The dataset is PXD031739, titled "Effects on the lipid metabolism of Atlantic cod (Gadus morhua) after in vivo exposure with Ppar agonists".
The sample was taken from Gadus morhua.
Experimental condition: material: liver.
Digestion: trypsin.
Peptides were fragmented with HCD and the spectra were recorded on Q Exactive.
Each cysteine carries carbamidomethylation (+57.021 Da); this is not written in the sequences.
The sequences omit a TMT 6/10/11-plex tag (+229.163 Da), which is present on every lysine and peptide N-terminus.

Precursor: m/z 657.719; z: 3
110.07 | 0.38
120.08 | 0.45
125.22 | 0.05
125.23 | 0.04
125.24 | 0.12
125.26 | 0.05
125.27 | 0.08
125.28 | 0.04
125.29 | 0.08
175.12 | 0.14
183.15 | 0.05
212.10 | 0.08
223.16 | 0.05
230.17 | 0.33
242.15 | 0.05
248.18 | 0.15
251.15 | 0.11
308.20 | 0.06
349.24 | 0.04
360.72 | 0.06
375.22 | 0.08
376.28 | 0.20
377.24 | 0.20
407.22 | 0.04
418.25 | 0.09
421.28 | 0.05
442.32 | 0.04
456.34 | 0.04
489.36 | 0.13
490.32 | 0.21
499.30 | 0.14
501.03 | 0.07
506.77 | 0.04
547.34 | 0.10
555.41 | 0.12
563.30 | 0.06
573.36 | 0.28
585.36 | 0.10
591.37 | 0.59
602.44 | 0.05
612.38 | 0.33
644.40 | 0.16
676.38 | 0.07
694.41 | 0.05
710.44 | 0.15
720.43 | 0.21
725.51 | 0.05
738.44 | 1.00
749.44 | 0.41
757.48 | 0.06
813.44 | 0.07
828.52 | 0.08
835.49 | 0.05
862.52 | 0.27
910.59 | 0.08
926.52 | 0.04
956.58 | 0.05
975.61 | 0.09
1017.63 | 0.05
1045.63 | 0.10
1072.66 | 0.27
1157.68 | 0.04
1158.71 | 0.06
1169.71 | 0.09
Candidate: FLTFPPILHLQLM(ox)R [high]
Modified residues: oxidation on M13
Calculated mass: 1970.1379 Da
Cleavages seen: 10 of 13
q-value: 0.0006
Neutral mass: 1970.135 Da
Stretches of unproven order: P6-I7, Q11-M13
Peak labels:
mz,ion
175.12,y1
563.30,y4
676.38,y5
813.44,y6
407.22,y6^2+
926.52,y7
377.24,b1
490.32,b2
591.37,b3
738.44,b4
835.49,b5
1045.63,b7
1158.71,b8
499.30,y4-CH4SO
612.38,y5-CH4SO
749.44,y6-CH4SO
375.22,y6-CH4SO^2+
862.52,y7-CH4SO
975.61,y8-CH4SO
1072.66,y9-CH4SO
1169.71,y10-CH4SO
573.36,b3-H2O
720.43,b4-H2O
349.24,a1
710.44,a4
1017.63,a7
223.16,internal LH-CO
242.15,internal LQ
251.15,internal LH
308.20,internal PPI
421.28,internal PPIL
110.07,imm. H
120.08,imm. F
230.17,whole tag